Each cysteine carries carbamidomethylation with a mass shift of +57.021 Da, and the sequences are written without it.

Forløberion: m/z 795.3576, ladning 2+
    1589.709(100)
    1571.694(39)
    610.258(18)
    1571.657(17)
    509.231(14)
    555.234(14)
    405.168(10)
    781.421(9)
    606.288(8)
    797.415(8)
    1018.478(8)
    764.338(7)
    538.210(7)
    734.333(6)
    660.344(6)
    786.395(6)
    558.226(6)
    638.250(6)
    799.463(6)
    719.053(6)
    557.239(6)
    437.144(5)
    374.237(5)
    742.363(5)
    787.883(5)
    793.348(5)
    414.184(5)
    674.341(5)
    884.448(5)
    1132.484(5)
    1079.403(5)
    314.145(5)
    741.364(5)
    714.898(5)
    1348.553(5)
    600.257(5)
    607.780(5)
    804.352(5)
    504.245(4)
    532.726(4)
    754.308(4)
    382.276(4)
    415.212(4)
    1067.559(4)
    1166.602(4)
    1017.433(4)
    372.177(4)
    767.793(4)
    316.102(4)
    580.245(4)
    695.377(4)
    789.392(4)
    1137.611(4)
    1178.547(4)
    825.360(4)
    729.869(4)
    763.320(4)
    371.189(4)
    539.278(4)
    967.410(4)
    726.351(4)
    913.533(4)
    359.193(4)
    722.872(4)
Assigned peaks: 405.168 is y3 +N[Deamidated]DR, 734.333 is y6 +ESI, 509.231 is y8++ +PW, 1132.484 is y9 +D, 610.258 is y10++ +S, 1348.553 is y11 +E, 371.189 is b3 +QLE, 558.226 is y9-NH3++, 555.234 is b5-H2O, 967.410 is b8-H2O
Leading candidate: QLESDPWESIN[Deamidated]DR (probable)
Molecular formula: C67H100N18O27
Monoisotopic mass: 1588.7005 Da
Mass error: +0.1 ppm
Neutral mass: 1588.701 Da
Residues the ladder does not order: Q1-L2, P6-W7, E8-I10, N11-R13

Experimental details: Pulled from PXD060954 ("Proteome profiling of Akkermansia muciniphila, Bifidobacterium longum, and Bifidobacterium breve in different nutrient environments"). The sample is from Akkermansia muciniphila ATCC BAA-835. Recorded for this sample: strain: ATCC BAA-835; treatment: monoculture; medium: BHI base medium; material: cell pellet; time: 24 h. Peptides were produced with trypsin as the protease. What were the spectra measured on? timsTOF Pro.